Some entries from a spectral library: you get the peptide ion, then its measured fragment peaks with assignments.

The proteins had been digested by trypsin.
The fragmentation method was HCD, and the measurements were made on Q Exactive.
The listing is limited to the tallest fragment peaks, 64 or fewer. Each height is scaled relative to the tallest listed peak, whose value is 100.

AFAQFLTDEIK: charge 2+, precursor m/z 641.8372
101.071 18 Imm-Q
102.056 7 Imm-E
110.072 17
115.087 10
120.081 100 Imm-F
129.103 14 y1-H2O
130.087 13 y1-NH3
136.076 26
147.113 21 y1
159.092 6
171.113 6
173.128 8
175.120 11
185.129 7
191.118 66 a2
197.129 6 int(LT-H2O)
198.123 8
199.181 31
200.103 21 int(AQ)
201.123 9
213.087 6
215.139 7 int(LT)
219.113 53 b2
226.119 33
227.175 12
233.165 12
251.150 7
260.197 11 y2
262.142 11
276.135 6 int(QF)
290.150 13 b3
307.178 9
312.156 8
339.203 12
346.126 6 int(TDE)
347.173 10 int(FAQ)
434.695 8
459.213 6 int(LTDE)
488.262 8 y8-H2O²⁺
501.288 6
504.268 16 y4
515.261 8
566.935 11
605.316 27 y5
606.307 7
630.282 6
680.807 6
718.397 31 y6
737.350 12
741.357 10
792.865 9
840.435 6
849.910 10
850.401 7
865.469 53 y7
868.378 23
976.502 15 y8-NH3
983.406 19
993.530 11 y8
1001.571 10
1064.561 31 y9
1096.485 11
1097.517 6
1259.552 10
Match confidence: very high

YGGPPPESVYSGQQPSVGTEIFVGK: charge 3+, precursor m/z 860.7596
101.072 29 Imm-Q
110.072 15
120.081 18 Imm-F
129.103 13 y1-H2O
136.076 69 Imm-Y
147.113 21 y1
155.081 15
159.092 22
159.113 14
169.133 15
173.093 88
173.129 8
175.119 8
185.092 14
186.088 19
201.124 9
204.134 24 y2
226.120 8
249.160 44
263.139 15
277.155 30
301.513 22
303.202 9 y3
450.274 18 y4
472.220 16 b5
531.777 17
563.354 8 y5
567.313 35 y11²⁺
575.300 30
610.285 8
677.364 7
698.317 8 b7
730.345 16
733.831 9
762.341 32
764.401 20
785.352 7 b8
817.396 8
828.403 20
831.419 7
850.469 56 y8
851.449 54
852.428 19
866.401 15 b9-H2O
884.413 18 b9
930.477 8
949.525 18 y9
950.500 18
1036.556 16 y10
1047.484 19 b10
1051.557 27
1062.546 41
1064.531 18
1100.544 18
1133.620 100 y11
1134.638 56
1149.583 44
1150.605 29
1191.552 9 b12
1447.641 8 b14
1461.745 8
1523.662 7
1763.858 8
1764.862 9
Match confidence: very high

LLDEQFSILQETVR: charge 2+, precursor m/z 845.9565
101.072 28 Imm-Q
102.055 24 Imm-E
110.072 33
120.081 62 Imm-F
129.102 32
130.086 18
133.043 8
136.076 45
147.113 30
155.082 15
159.092 29
173.093 7
173.129 7 int(SI-CO)
175.119 33 y1
183.149 7
187.144 27
199.181 55 a2
201.124 9 int(SI)
211.145 7
215.140 45
217.082 9 int(DE-CO)
227.103 9
227.176 31 b2
228.134 8
229.119 8 int(LD)
243.134 8
244.163 8
245.076 17 int(DE)
248.160 20
258.109 10 int(EQ)
284.126 8
298.177 49
301.503 21
316.187 18
342.204 32 b3
373.137 25 int(DEQ)
375.237 7 y3
397.246 8
486.220 17 int(LDEQ)
504.278 22 y4
599.307 7 b5
616.383 8
632.341 30 y5
633.279 7
638.337 8
745.425 58 y6
746.411 16
752.365 7
779.459 54
858.510 29 y7
880.483 23
916.009 26
916.492 18
936.472 9
945.539 100 y8
989.528 21
1033.046 20
1092.611 96 y9
1148.597 8
1203.642 8 y10-NH3
1220.666 34 y10
1275.660 58
1349.700 21 y11
1464.738 50 y12
Match confidence: very high

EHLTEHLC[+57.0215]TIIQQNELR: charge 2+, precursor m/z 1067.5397
117.610 4
117.665 3
118.610 9
118.621 3
118.666 8
126.055 6
138.055 3
175.119 16 y1
204.088 3
214.818 3
249.098 8 b2-H2O
267.109 20 b2
272.171 3
288.203 8 y2
301.498 3
362.181 3 b3-H2O
380.194 22 b3
463.235 8 b4-H2O
481.240 10 b4
531.291 5 y4
574.266 3
592.277 12 b5-H2O
610.286 11 b5
659.349 7 y5
701.343 3
719.350 6 a6
729.335 8 b6-H2O
747.338 16 b6
762.903 8 y12²⁺
770.386 3 y6-NH3
787.410 16 y6
832.432 6 a7
842.411 3 b7-H2O
860.431 16 b7
877.953 7 y14²⁺
878.444 3
900.494 17 y7
907.392 8
908.384 3
925.483 3 y15-H2O²⁺
934.495 18 y15²⁺
1003.016 13 y16²⁺
1013.572 9 y8
1020.461 7 b8
1045.536 2
1049.539 12
1050.025 15
1050.511 11
1058.276 3
1058.536 100 prec-H2O²⁺
1103.486 3 b9-H2O
1114.618 14 y9
1121.519 3 b9
1216.592 3 b10-H2O
1234.589 6 b10
1274.658 38 y10
1347.679 3 b11
1348.684 6
1387.739 26 y11
1524.797 32 y12
1653.843 14 y13
1754.887 15 y14
1867.966 2 y15
2106.063 2
Match confidence: very high